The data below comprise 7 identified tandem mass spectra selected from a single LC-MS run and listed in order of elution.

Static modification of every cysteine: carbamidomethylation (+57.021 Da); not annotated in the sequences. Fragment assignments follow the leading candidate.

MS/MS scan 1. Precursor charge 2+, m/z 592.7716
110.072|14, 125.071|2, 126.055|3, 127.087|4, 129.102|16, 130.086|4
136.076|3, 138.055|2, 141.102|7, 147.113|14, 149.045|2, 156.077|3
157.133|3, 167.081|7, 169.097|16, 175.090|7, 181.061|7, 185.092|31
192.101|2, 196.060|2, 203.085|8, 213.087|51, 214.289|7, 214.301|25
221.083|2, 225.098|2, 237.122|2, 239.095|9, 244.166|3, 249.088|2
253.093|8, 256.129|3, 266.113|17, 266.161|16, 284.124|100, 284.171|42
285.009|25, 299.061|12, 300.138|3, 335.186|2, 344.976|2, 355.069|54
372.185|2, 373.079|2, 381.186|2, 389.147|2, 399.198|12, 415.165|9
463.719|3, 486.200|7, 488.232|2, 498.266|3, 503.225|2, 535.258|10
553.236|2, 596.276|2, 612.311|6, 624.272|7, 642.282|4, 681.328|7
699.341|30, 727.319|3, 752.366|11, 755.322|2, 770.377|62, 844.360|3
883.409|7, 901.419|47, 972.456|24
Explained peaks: 110.072: imm(H), 129.102: y1-H2O, 130.086: y1-NH3, 141.102: internal PA-CO, 147.113: y1, 169.097: internal PA, 175.090: internal AM-CO, 185.092: a2, 203.085: internal AM, 213.087: b2, 225.098: internal DH-CO, 253.093: internal DH, 256.129: a3, 266.113: b3-H2O, 266.161: y2-H2O, 284.124: b3, 284.171: y2, 300.138: internal PAM, 372.185: internal ASNV, 381.186: y3-H2O, 399.198: y3, 415.165: b4, 486.200: b5, 498.266: y4, 535.258: y10^2, 612.311: y5, 681.328: y6-H2O, 699.341: y6, 752.366: y7-H2O, 770.377: y7, 883.409: y8-H2O, 901.419: y8, 972.456: y9
ID: DPAMASNVDHK
Reliability: firm, 99%
Molecular formula: C48H77N15O18S

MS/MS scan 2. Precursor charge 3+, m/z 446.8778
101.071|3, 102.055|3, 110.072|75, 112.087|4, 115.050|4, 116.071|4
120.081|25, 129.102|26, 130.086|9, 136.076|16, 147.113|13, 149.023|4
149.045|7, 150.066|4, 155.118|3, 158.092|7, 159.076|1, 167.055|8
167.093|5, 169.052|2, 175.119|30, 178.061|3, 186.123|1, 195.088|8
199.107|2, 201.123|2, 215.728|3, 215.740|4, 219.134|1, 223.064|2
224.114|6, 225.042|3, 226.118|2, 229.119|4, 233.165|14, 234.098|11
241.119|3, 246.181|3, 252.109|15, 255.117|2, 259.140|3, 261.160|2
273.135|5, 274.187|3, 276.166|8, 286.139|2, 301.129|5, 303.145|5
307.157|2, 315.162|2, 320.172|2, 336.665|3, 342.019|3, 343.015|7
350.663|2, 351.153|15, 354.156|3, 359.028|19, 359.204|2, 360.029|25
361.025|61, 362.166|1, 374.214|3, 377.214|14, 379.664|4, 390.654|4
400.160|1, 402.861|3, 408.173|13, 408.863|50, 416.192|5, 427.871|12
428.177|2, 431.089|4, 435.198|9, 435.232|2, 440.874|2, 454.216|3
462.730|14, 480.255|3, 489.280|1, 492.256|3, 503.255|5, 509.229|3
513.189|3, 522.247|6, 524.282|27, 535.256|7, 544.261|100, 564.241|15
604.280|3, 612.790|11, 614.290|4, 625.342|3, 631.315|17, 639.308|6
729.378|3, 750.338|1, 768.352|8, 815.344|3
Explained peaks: 102.055: imm(E), 110.072: imm(H), 112.087: imm(R-NH3), 115.050: b2, 120.081: imm(F), 136.076: imm(Y), 158.092: y1-NH3, 167.093: internal GH-CO, 175.119: y1, 195.088: internal GH, 224.114: a3, 234.098: b3-H2O, 252.109: b3, 259.140: y2-NH3, 273.135: internal HY-CO, 276.166: y2, 286.139: b5^2, 301.129: internal HY, 320.172: internal YR, 350.663: b6^2, 359.204: y3-H2O, 377.214: y3, 408.173: b7^2, 408.863: y9^3, 427.871: y10^3, 440.874: prec-H2O^3, 454.216: y7-NH3^2, 462.730: y7^2, 524.282: y4, 535.256: y8-H2O^2, 544.261: y8^2, 564.241: internal YRED, 604.280: y9-NH3^2, 612.790: y9^2, 639.308: y5, 750.338: y6-H2O, 768.352: y6, 815.344: b7
ID: GGHYREDFTTR
Reliability: firm, 99%
Molecular formula: C57H83N19O19

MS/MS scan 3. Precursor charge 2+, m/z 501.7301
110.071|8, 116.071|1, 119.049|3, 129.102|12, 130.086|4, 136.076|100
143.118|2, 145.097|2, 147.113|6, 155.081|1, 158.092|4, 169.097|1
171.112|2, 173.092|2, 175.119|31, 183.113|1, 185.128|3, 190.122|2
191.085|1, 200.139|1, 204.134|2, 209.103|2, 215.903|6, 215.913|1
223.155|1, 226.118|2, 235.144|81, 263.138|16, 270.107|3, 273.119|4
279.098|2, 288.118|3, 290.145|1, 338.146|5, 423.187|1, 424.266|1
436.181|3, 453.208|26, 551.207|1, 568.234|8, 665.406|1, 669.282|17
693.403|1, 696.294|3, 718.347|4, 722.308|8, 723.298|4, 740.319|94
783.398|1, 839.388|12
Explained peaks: 136.076: imm(Y), 143.118: internal VA-CO, 145.097: internal AT-CO, 155.081: internal AT-H2O, 158.092: y1-NH3, 171.112: internal VA, 173.092: internal AT, 175.119: y1, 235.144: a2, 263.138: b2, 270.107: internal ATD-H2O, 273.119: y2-NH3, 279.098: internal DY, 288.118: internal ATD, 290.145: y2, 436.181: y3-NH3, 453.208: y3, 551.207: y4-NH3, 568.234: y4, 669.282: y5, 722.308: y6-H2O, 723.298: y6-NH3, 740.319: y6, 839.388: y7
ID: YVATDYDR
Reliability: firm, 99%
Molecular formula: C44H63N11O16

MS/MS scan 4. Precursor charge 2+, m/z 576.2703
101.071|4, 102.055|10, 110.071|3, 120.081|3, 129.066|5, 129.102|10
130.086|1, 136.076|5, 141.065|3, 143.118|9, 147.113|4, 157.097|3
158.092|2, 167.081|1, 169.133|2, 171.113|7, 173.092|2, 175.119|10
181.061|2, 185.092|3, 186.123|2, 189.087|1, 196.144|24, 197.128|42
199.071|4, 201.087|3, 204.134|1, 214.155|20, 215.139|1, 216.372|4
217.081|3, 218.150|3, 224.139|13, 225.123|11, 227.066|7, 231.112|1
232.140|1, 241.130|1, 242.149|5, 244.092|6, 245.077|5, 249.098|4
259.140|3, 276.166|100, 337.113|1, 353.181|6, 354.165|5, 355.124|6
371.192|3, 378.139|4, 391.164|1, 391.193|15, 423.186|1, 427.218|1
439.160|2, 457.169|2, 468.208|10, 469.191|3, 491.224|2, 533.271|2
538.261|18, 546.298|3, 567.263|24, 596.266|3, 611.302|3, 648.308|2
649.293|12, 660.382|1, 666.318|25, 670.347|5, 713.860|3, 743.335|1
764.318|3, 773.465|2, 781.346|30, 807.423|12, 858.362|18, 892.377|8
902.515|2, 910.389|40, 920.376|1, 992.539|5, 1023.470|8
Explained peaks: 101.071: a1, 102.055: imm(E), 120.081: imm(F), 158.092: y1-NH3, 175.119: y1, 189.087: internal DT-CO, 199.071: internal DT-H2O, 214.155: a2, 217.081: internal DT, 224.139: b2-H2O, 225.123: b2-NH3, 227.066: internal ED-H2O, 242.149: b2, 244.092: internal DQ, 245.077: internal ED, 259.140: y2-NH3, 276.166: y2, 353.181: b3-H2O, 354.165: b3-NH3, 371.192: b3, 391.193: y3, 468.208: b4-H2O, 469.191: b4-NH3, 538.261: y4, 567.263: prec-H2O^2, 596.266: b5-H2O, 648.308: y5-H2O, 649.293: y5-NH3, 666.318: y5, 743.335: b6-H2O, 764.318: y6-NH3, 781.346: y6, 858.362: b7-H2O, 892.377: y7-H2O, 910.389: y7, 1023.470: y8
ID: QLEDQFDTR
Reliability: firm, 99%
Molecular formula: C48H74N14O19

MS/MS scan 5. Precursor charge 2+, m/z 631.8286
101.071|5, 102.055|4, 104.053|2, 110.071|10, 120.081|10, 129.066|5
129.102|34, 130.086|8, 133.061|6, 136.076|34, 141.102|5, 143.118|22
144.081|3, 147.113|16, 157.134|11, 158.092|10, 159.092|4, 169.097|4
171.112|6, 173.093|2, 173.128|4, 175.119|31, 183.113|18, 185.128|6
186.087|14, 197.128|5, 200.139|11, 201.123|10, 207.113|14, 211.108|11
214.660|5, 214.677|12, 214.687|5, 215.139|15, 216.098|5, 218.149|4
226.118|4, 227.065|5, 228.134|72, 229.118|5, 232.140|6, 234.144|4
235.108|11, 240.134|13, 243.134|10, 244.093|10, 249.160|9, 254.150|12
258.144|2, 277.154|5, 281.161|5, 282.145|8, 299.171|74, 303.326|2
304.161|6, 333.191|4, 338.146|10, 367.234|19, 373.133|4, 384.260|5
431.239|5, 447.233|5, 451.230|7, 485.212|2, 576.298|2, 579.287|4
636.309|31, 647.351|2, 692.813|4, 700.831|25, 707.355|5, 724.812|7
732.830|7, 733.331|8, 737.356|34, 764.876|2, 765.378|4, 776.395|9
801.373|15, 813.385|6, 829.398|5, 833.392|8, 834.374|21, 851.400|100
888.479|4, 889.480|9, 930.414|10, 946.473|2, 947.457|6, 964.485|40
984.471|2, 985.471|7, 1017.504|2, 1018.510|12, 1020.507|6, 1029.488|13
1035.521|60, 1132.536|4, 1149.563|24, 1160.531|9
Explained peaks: 101.071: imm(Q), 102.055: imm(E), 120.081: imm(F), 157.134: internal AL-CO, 158.092: y1-NH3, 175.119: y1, 185.128: internal AL, 186.087: internal NA, 200.139: a2, 211.108: b2-NH3, 216.098: internal NT, 228.134: b2, 281.161: b3-H2O, 282.145: b3-NH3, 299.171: b3, 304.161: y2, 451.230: y3, 579.287: y4, 636.309: y5, 737.356: y6, 833.392: y7-H2O, 834.374: y7-NH3, 851.400: y7, 946.473: y8-H2O, 947.457: y8-NH3, 964.485: y8, 1017.504: y9-H2O, 1035.521: y9, 1132.536: y10-NH3, 1149.563: y10
ID: INALNTGQFER
Reliability: firm, 99%
Molecular formula: C54H87N17O18

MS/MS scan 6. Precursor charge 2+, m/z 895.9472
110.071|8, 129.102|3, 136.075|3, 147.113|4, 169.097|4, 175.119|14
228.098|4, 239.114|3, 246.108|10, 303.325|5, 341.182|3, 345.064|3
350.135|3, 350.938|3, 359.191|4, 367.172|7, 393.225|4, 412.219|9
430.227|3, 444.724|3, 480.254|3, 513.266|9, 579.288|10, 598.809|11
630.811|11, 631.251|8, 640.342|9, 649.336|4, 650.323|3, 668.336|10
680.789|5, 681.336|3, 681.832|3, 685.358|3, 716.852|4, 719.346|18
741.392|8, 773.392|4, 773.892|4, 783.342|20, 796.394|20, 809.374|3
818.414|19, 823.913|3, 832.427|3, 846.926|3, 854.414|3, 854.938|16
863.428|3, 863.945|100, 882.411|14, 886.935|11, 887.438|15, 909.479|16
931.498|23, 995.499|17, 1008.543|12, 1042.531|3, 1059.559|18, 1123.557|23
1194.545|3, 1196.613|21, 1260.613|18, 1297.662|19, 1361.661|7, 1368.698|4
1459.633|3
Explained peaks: 110.071: imm(H), 175.119: y1, 228.098: b3-H2O, 239.114: internal TH, 246.108: b3, 341.182: b4-H2O, 359.191: b4, 367.172: internal THQ, 393.225: y3, 412.219: b5-H2O, 430.227: b5, 480.254: internal THQI, 513.266: b6-H2O, 579.288: y5, 598.809: y11-CH4SO^2, 630.811: y11^2, 640.342: a7, 649.336: y12-CH4SO^2, 650.323: b7-H2O, 668.336: b7, 681.336: y12^2, 681.832: y12^2 M+1, 716.852: y13^2, 719.346: y7-CH4SO, 741.392: y14-CH4SO^2, 773.392: y14^2, 773.892: y14^2 M+1, 783.342: y7, 796.394: b8, 818.414: y8-CH4SO, 823.913: y15^2, 863.945: prec-CH4SO^2, 882.411: y8, 886.935: prec-H2O^2, 887.438: prec-NH3^2, 909.479: b9, 931.498: y9-CH4SO, 995.499: y9, 1008.543: b10, 1059.559: y10-CH4SO, 1123.557: y10, 1196.613: y11-CH4SO, 1260.613: y11, 1297.662: y12-CH4SO, 1361.661: y12, 1368.698: y13-CH4SO
ID: SGTLATHQIVGM(ox)GEAFR
Reliability: firm, 99%
Molecular formula: C76H123N23O25S

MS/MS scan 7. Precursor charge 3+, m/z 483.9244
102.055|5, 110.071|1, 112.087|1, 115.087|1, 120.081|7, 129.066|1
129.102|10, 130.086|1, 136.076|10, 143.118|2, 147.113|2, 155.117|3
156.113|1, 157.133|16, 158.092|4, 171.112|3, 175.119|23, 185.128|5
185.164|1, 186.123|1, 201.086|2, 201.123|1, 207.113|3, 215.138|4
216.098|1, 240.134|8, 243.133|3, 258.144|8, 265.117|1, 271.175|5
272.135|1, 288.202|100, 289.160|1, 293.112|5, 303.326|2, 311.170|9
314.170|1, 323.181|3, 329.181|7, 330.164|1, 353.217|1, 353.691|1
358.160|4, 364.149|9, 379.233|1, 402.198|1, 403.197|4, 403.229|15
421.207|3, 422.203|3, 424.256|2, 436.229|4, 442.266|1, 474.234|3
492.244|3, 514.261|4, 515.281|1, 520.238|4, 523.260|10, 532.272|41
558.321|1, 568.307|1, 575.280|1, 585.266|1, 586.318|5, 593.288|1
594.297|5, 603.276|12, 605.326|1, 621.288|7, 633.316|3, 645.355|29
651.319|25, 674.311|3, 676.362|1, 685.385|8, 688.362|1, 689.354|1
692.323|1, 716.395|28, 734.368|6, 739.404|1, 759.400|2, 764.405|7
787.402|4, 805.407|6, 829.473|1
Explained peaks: 102.055: a1, 112.087: imm(R-NH3), 136.076: imm(Y), 157.133: internal AL-CO, 158.092: y1-NH3, 175.119: y1, 185.128: internal AL, 201.086: internal EA, 215.138: internal IE-CO, 240.134: b2-H2O, 243.133: internal IE, 258.144: b2, 265.117: internal YE-CO, 271.175: y2-NH3, 288.202: y2, 293.112: internal YE, 314.170: internal EAL, 323.181: y5^2, 358.160: internal IED, 364.149: internal YEA, 403.197: b3-H2O, 403.229: y3, 421.207: b3, 492.244: internal KYEA, 514.261: y4-H2O, 515.281: y9^2, 532.272: y4, 593.288: a5, 603.276: b5-H2O, 621.288: b5, 645.355: y5, 716.395: y6, 734.368: b6, 787.402: b7-H2O, 805.407: b7, 829.473: y7
ID: EKYEALAIEDIR
Reliability: good, 95%
Next best: EKYAELAIEDIR, speculative, 5%
Molecular formula: C64H104N16O22

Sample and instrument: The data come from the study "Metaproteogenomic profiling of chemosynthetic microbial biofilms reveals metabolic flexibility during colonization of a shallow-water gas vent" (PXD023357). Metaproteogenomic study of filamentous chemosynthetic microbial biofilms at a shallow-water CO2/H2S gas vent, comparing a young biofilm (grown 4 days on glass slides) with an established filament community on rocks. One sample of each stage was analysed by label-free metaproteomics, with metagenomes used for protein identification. Experimental condition: organism: microbial mat metagenome (Epsilon- and Gammaproteobacteria); material: filamentous microbial biofilm; setting: shallow-water marine gas vent, about 3 m depth; extract: total protein, Laemmli buffer and urea, in-gel trypsin digest; method: label-free nanoLC-MS/MS, C18, Q Exactive HF, data-dependent acquisition. Digestion enzyme: trypsin.